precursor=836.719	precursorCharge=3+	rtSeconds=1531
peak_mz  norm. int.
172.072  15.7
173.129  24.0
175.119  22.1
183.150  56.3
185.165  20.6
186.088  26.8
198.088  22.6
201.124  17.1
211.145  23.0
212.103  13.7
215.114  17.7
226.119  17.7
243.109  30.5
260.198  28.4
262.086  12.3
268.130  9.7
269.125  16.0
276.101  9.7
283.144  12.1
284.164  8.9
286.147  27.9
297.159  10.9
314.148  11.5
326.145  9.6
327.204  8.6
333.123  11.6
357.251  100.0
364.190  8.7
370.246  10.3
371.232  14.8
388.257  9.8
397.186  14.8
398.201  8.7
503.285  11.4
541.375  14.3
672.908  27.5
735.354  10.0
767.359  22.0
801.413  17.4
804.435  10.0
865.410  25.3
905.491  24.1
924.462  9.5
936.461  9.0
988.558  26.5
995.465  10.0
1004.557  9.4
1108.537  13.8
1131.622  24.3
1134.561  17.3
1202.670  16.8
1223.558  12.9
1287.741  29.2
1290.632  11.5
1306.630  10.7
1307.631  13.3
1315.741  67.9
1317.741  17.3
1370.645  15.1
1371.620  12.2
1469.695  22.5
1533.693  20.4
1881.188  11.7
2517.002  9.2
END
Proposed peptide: AGGGAM[Oxidation]NSLTVYFDDKTNM[Oxidation]DQLK
Posterior probability: 99%
Calculated mass: 2507.1308 Da
Matched intensity: 34%
Cleavages seen: 11 of 22
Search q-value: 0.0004
Protein: Uncharacterized protein (NITMOv2_1768, A0A0K2GB67)
Species: Nitrospira moscoviensis
Ions assigned: 260.20 (y2), 388.26 (y3), 503.29 (y4), 865.41 (y7), 1108.54 (y9), 1223.56 (y10), 1370.65 (y11), 1533.69 (y12), 767.36 (y12²⁺), 186.09 (b3), 243.11 (b4), 314.15 (b5), 370.25 (y3-H2O), 371.23 (y3-NH3), 801.41 (y7-CH4SO), 1306.63 (y11-CH4SO), 1469.70 (y12-CH4SO), 735.35 (y12-CH4SO²⁺), 397.19 (b6-CH4SO), 215.11 (a4), 172.07 (internal GGG), 276.10 (internal GAM[Oxidation]), 333.12 (internal AM[Oxidation]N), 364.19 (internal TVY), 1307.63 (y11-CH4SO+i)
Another precursor seems to contribute: VLDGPAPRPLDALPIK, 2+, precursor 836.49. Ions: 357.25 (y3), 541.38 (y5), 1131.62 (b11), 1315.74 (b13)

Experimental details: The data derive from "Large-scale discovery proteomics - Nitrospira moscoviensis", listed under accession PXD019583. The sample was obtained from Nitrospira moscoviensis. The sample: strain: M-1; genome: NZ_CP011801.1; material: cells; medium: NOB mineral salts medium with nitrite; setting: membrane bioreactor, steady state; extract: membrane protein fraction (DDM solubilised). enzyme=trypsin. Which instrument? Q Exactive.